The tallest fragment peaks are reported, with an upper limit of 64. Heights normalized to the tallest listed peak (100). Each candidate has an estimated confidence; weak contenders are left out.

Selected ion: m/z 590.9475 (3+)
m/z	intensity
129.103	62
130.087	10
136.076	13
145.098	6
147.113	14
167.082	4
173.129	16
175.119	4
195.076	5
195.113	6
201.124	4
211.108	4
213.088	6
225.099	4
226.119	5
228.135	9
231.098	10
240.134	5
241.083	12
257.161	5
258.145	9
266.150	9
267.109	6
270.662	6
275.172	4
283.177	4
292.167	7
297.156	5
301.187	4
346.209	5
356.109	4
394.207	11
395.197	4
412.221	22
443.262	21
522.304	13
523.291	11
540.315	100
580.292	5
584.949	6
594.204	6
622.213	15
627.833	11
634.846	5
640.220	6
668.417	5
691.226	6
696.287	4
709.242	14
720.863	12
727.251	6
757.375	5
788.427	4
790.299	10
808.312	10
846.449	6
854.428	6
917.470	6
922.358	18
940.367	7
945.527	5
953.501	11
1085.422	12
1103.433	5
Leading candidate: EEDEHSVNYKPPAQK (almost certain)
Modifications: none
Elemental formula: C76H115N21O28
Error: -0.8 ppm
Explained intensity: 68%
Species: Homo sapiens
Observed mass: 1769.821 Da
Annotation: 129.10 = y1-H2O; 130.09 = y1-NH3; 136.08 = immonium Y; 147.11 = y1; 195.11 = PP internal; 225.10 = HS internal; 231.10 = a2; 241.08 = b2-H2O; 257.16 = y2-H2O; 258.15 = y2-NH3; 266.15 = PPA internal; 267.11 = EH internal; 270.66 = y5(2+); 275.17 = y2; 292.17 = YK internal; 297.16 = PAQ internal; 346.21 = y3; 356.11 = b3-H2O; 394.21 = PPAQ internal; 443.26 = y4; 523.29 = y5-NH3; 540.32 = y5; 584.95 = parent-H2O(3+); 622.21 = b5-H2O; 634.85 = y11(2+); 640.22 = b5; 668.42 = y6; 709.24 = b6-H2O; 727.25 = b6; 808.31 = b7-H2O; 922.36 = b8-H2O; 940.37 = b8; 945.53 = y8; 1085.42 = b9-H2O; 1103.43 = b9

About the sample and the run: This sample is of Homo sapiens origin. Conditions of this sample: material: colon mucosa biopsy (sigmoid); clinical group: healthy control; method: nanoLC C18, Q Exactive Plus, positive DDA, label-free. Precursor fragmentation: HCD.